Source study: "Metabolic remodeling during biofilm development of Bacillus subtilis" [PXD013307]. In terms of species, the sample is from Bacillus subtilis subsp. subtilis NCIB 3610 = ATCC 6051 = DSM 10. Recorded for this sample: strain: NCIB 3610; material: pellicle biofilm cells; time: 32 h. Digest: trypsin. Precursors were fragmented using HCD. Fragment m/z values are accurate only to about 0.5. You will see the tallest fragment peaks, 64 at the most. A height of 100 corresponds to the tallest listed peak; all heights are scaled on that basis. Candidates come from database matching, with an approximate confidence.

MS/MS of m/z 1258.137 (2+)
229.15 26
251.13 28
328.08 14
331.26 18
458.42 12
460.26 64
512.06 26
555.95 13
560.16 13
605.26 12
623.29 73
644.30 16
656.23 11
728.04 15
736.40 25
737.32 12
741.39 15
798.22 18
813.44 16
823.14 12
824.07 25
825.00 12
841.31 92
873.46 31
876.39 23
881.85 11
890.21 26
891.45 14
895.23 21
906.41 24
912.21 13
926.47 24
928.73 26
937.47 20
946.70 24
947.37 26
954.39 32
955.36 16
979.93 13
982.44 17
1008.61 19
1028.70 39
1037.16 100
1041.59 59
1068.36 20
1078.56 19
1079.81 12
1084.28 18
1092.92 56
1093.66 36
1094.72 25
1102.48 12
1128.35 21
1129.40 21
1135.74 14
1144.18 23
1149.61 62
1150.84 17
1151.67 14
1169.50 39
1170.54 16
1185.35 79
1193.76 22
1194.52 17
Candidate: EVVDGGFHINTAFSPAHLYELAK (confidence 0.99)
Formula: C116H171N29O34; Theoretical neutral mass: 2514.2543 Da; Bond coverage: 18 of 22; From protein: DNA integrity scanning protein DisA (disA, P37573); Protein positions: 53-75; Species: Bacillus subtilis
What each peak is:
229.15  b2
328.08  b3
331.26  y3
460.26  y4
605.26  y5-H2O
623.29  y5
736.40  y6
737.32  y6 iso1
841.31  b8
873.46  y7
906.41  y16 2+
926.47  a9 or y8-H2O
954.39  b9
955.36  b9 iso1
1008.61  y18 2+
1028.70  b19 2+
1037.16  y19 2+
1041.59  y9
1068.36  b10
1092.92  b20 2+
1144.18  y21 2+
1149.61  b21 2+
1169.50  b11
1170.54  b11 iso1
1185.35  b22 2+
1193.76  y22 2+